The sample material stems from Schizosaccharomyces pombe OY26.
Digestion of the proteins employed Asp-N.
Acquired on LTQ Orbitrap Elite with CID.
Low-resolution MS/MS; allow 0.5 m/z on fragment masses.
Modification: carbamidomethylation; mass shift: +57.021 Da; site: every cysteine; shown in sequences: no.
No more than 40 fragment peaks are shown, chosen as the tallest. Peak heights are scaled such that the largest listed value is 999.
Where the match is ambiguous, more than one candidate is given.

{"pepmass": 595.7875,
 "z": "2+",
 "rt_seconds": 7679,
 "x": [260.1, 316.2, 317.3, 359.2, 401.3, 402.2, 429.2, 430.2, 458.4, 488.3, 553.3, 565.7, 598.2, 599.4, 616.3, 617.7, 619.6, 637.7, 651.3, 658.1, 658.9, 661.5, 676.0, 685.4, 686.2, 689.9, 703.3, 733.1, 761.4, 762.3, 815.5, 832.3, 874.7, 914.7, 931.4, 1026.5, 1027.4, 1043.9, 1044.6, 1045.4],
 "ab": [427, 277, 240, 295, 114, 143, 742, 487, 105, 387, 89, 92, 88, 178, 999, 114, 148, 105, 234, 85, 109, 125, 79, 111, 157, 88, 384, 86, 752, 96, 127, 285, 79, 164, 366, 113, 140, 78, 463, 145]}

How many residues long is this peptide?
10 amino acid residues.

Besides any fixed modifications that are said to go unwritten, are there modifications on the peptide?
No, there is none to report.

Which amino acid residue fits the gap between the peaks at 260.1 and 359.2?
Spacing 99.1 -> valine (V), residue mass 99.1.

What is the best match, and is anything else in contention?
DSNLWSEVLQ [0.99]

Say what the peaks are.
260.1,y2
359.2,y3
402.2,a4
488.3,y4
598.2,b5-H2O
616.3,b5
685.4,b6-H2O
686.2,b6-NH3
703.3,b6
761.4,y6
762.3,y6 iso1
832.3,b7
874.7,y7
931.4,b8
1026.5,b9-H2O
1027.4,b9-NH3
1044.6,b9
1045.4,b9 iso1

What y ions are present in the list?
y2, y3, y4, y6 and y7.